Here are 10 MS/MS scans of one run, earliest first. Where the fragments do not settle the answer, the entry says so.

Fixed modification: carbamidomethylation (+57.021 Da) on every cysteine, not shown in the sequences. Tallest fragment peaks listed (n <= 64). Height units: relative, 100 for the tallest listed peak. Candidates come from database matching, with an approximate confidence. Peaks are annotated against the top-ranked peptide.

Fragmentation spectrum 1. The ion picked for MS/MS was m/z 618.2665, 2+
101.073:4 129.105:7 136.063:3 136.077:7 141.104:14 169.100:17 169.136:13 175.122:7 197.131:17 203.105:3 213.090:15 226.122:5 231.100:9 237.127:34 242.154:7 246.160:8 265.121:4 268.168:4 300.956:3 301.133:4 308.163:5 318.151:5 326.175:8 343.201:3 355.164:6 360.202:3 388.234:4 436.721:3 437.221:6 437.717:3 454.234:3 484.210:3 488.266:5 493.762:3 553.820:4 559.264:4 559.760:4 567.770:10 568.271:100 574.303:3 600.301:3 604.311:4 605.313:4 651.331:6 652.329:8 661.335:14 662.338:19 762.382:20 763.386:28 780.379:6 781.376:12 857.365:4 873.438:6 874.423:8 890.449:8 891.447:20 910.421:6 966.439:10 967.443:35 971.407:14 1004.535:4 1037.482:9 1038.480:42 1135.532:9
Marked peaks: {"857.365": "y7", "971.407": "y8 +N", "265.121": "b2 +TY", "237.127": "a2", "136.077": "imm. Y"}
Top hit: TYNDEDYTSK
P(correct): 0.60
Could also be: n/a

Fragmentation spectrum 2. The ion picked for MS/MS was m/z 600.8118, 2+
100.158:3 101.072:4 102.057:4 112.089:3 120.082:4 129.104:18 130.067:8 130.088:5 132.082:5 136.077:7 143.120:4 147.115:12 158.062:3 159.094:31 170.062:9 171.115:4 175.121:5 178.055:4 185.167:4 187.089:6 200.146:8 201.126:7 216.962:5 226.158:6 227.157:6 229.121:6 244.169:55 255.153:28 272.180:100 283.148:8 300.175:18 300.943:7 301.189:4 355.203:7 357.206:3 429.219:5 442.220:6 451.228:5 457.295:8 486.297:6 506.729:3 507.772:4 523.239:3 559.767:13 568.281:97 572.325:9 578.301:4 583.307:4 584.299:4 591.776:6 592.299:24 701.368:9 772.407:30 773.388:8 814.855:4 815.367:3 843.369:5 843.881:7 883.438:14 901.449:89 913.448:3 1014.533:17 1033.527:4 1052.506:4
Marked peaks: {"147.115": "y1 +K", "301.189": "y3 +PG", "457.295": "y4 +R", "572.325": "y5 +D", "701.368": "y6 +E", "772.407": "y7 +A", "901.449": "y8 +E", "451.228": "y8^2", "1014.533": "y9 +I", "507.772": "y9^2", "300.175": "b2 +WI", "429.219": "b3 +E", "129.104": "y1-H2O", "130.088": "y1-NH3", "883.438": "y8-H2O", "442.220": "y8-H2O^2", "272.180": "a2", "592.299": "p-NH3^2", "102.057": "imm. E", "112.089": "imm. R-NH3", "159.094": "imm. W"}
Top hit: WIEAEDRPGK
P(correct): 0.98
Could also be: n/a

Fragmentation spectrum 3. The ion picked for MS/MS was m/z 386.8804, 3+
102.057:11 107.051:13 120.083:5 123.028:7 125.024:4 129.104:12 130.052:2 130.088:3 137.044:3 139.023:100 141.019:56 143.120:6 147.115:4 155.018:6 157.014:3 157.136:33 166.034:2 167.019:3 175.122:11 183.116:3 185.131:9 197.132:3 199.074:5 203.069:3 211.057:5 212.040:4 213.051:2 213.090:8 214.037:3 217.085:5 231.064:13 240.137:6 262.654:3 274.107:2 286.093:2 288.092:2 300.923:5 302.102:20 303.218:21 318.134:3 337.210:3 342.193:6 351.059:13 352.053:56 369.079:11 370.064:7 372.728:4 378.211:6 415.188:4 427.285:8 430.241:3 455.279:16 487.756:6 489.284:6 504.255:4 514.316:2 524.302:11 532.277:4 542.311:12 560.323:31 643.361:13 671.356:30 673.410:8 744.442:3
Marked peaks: {"175.122": "y1 +R", "303.218": "y2 +K", "489.284": "y4 +AD", "560.323": "y5 +A", "673.410": "y6 +I", "337.210": "y6^2", "744.442": "y7 +A", "372.728": "y7^2", "430.241": "y8^2 +D", "487.756": "y9^2 +D", "185.131": "b2 +AL", "415.188": "b4 +DD", "542.311": "y5-H2O", "157.136": "a2", "302.102": "internal DDA"}
Top hit: ALDDAIAADKR
P(correct): 0.99
Could also be: n/a

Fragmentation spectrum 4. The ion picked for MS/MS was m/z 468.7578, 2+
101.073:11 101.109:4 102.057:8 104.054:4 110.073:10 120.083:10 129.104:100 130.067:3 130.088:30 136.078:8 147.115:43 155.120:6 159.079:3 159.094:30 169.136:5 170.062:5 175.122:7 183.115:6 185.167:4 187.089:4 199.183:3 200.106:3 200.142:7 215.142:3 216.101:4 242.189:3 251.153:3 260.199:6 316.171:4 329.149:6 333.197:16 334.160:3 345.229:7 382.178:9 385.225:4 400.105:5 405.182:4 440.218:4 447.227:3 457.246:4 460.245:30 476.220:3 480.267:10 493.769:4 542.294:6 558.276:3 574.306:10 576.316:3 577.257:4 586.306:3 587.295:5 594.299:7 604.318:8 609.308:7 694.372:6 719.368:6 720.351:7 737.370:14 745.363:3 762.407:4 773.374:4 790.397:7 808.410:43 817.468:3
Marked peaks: {"147.115": "y1 +K", "333.197": "y2 +W", "480.267": "y3 +F", "609.308": "y4 +E", "737.370": "y5 +Q", "808.410": "y6 +A", "200.142": "b2 +KA", "457.246": "b4 +QE", "604.318": "b5 +F", "790.397": "b6 +W", "129.104": "y1-H2O", "130.088": "y1-NH3", "316.171": "y2-NH3", "720.351": "y5-NH3", "183.115": "b2-NH3", "440.218": "b4-NH3", "586.306": "b5-H2O", "587.295": "b5-NH3", "773.374": "b6-NH3", "101.109": "a1", "762.407": "a6", "460.245": "p-NH3^2", "200.106": "internal AQ", "329.149": "internal AQE", "334.160": "internal FW", "405.182": "internal QEF", "476.220": "internal AQEF", "101.073": "imm. Q", "102.057": "imm. E", "120.083": "imm. F", "159.094": "imm. W"}
Top hit: KAQEFWK
P(correct): 0.99
Could also be: n/a

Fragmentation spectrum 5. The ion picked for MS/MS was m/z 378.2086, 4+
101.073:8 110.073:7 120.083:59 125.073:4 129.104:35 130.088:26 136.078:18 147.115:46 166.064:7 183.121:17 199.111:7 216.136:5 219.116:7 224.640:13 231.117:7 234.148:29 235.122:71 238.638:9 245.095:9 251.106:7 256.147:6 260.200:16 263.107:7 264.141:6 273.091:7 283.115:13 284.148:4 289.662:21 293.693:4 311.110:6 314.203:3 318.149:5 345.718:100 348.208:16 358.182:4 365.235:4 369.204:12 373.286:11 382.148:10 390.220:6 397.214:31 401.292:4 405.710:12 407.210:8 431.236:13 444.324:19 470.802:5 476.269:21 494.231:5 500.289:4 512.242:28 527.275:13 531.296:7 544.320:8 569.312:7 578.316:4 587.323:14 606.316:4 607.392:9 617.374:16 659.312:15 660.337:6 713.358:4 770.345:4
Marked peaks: {"527.275": "y5", "264.141": "y5^2", "713.358": "y6 +W", "405.710": "y7^2 +P", "500.289": "b4", "587.323": "b5 +S", "569.312": "b5-H2O", "110.073": "imm. H"}
Top hit: LRTESLPWHSAGR
P(correct): 0.90
Could also be: n/a
Likely also present: PHIQFDYSK, 3+, precursor 378.86. Ions: y1 147.115, y2 234.148, b2 235.122, b3 348.208, y3 397.214, b4 476.269, y4 512.242, y5 659.312

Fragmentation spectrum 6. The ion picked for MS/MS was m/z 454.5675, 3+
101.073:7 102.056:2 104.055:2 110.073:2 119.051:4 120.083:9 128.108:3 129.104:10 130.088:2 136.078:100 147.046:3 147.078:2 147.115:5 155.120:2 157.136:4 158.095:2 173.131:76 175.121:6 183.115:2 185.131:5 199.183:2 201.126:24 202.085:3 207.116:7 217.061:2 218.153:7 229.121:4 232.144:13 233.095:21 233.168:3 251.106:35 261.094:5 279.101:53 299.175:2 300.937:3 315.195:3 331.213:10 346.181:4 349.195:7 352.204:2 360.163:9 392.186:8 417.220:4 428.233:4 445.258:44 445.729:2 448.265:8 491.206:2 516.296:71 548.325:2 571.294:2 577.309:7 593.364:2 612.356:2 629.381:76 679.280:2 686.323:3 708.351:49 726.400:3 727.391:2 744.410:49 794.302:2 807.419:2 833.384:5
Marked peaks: {"147.115": "y1 +K", "218.153": "y2 +A", "571.294": "y5 +SEH", "686.323": "y6 +D", "833.384": "y7 +F", "129.104": "y1-H2O", "130.088": "y1-NH3", "201.126": "y2-NH3", "147.078": "a2", "101.073": "imm. Q", "102.056": "imm. E", "110.073": "imm. H", "120.083": "imm. F"}
Top hit: SSQLLFDSEHAK
P(correct): 0.90
Could also be: n/a
Likely also present: TVMEVMAK, 2+, precursor 454.74. Ions: y3 349.195, y4 448.265, y5 577.309, y6 708.351, y7 807.419

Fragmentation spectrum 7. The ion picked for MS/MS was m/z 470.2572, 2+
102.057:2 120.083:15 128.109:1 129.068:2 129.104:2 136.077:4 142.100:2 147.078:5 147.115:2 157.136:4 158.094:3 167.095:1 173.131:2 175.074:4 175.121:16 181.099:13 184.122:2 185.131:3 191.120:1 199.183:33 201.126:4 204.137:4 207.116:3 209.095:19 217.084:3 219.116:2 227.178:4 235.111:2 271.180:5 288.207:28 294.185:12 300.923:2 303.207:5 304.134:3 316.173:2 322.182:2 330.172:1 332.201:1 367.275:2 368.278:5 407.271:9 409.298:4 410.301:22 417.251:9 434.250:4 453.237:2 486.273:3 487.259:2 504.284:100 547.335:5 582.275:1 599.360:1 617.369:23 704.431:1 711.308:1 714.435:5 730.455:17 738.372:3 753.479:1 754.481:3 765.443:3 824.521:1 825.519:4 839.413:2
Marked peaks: {"147.115": "y1 +K", "204.137": "y2 +G", "303.207": "y3 +V", "434.250": "y4 +M", "547.335": "y5 +I", "765.443": "y7 +FA", "175.074": "b2 +SS", "129.104": "y1-H2O", "304.134": "b3-H2O", "147.078": "a2", "120.083": "imm. F"}
Top hit: SSFAIMVGK
P(correct): 0.90
Could also be: n/a

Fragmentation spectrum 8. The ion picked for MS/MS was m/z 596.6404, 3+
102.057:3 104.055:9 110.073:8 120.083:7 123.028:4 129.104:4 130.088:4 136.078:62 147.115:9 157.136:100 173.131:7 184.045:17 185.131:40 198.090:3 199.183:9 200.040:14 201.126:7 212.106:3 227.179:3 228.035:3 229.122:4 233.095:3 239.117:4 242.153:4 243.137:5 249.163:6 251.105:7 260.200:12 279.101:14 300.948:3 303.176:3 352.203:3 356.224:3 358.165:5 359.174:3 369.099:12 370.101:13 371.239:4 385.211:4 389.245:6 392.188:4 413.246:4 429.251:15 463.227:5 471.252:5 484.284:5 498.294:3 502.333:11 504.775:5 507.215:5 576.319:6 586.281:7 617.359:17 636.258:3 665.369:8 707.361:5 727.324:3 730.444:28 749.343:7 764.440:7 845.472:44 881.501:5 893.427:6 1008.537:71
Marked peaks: {"147.115": "y1 +K", "429.251": "y4 +PNA", "576.319": "y5 +F", "707.361": "y6 +M", "893.427": "y8 +GE", "352.203": "b3 +TIH", "665.369": "b6 +AIE", "764.440": "b7 +V", "129.104": "y1-H2O", "130.088": "y1-NH3", "201.126": "y2-NH3", "102.057": "imm. E", "104.055": "imm. M", "110.073": "imm. H", "120.083": "imm. F"}
Top hit: TIHAIEVMGEMFPNAK
P(correct): 0.90
Could also be: n/a

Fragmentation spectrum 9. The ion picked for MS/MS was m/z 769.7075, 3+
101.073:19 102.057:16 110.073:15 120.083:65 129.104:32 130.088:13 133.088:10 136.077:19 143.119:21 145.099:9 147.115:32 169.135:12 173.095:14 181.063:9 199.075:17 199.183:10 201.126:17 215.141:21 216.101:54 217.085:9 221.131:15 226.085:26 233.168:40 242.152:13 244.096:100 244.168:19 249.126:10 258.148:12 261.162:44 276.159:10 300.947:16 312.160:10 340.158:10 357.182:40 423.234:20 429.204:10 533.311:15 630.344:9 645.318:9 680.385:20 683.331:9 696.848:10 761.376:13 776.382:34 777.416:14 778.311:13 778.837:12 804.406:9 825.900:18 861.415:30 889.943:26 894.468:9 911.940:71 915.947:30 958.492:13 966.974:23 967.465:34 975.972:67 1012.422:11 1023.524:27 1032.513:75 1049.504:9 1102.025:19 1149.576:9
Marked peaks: {"147.115": "y1 +K", "276.159": "y2 +E", "423.234": "y3 +F", "696.848": "y11^2", "761.376": "y12^2 +E", "825.900": "y13^2 +E", "861.415": "y14^2 +A", "911.940": "y15^2 +T", "975.972": "y16^2 +Q", "1032.513": "y17^2 +L", "244.096": "b2 +NE", "357.182": "b3 +L", "129.104": "y1-H2O", "130.088": "y1-NH3", "258.148": "y2-H2O", "966.974": "y16-H2O^2", "967.465": "y16-NH3^2", "226.085": "b2-H2O", "340.158": "b3-NH3", "216.101": "a2", "145.099": "internal TA-CO", "173.095": "internal TA", "201.126": "internal SI", "233.168": "internal IF-CO", "242.152": "internal LQ", "261.162": "internal IF", "101.073": "imm. Q", "102.057": "imm. E", "120.083": "imm. F", "136.077": "imm. Y"}
Top hit: NELQTAEEYREYASSIFEK
P(correct): 0.99
Could also be: n/a

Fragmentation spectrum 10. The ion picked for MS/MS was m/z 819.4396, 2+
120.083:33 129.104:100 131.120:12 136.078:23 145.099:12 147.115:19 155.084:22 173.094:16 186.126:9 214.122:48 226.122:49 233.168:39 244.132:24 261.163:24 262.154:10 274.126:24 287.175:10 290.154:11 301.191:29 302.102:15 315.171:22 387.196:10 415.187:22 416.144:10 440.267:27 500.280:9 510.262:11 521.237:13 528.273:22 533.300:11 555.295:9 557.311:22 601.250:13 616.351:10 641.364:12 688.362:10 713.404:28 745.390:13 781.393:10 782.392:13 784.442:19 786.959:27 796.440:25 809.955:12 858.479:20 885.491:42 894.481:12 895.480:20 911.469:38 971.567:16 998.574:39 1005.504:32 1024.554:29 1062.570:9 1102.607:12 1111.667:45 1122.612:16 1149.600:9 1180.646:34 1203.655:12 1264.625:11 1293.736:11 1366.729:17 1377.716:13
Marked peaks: {"147.115": "y1 +K", "533.300": "y5", "1062.570": "y10", "1149.600": "y11 +S", "1264.625": "y12 +D", "1377.716": "y13 +L", "261.163": "b2 +FI", "129.104": "y1-H2O", "858.479": "y8-H2O", "233.168": "a2", "120.083": "imm. F"}
Top hit: FILDSGEMIVGETVK
P(correct): 0.90
Could also be: n/a

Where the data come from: Sample details: material: bacterial cells; medium: meat simulation medium; time: exponential growth phase. Cleavage enzyme: trypsin. Peptides were fragmented with HCD and the spectra were recorded on Q Exactive HF-X.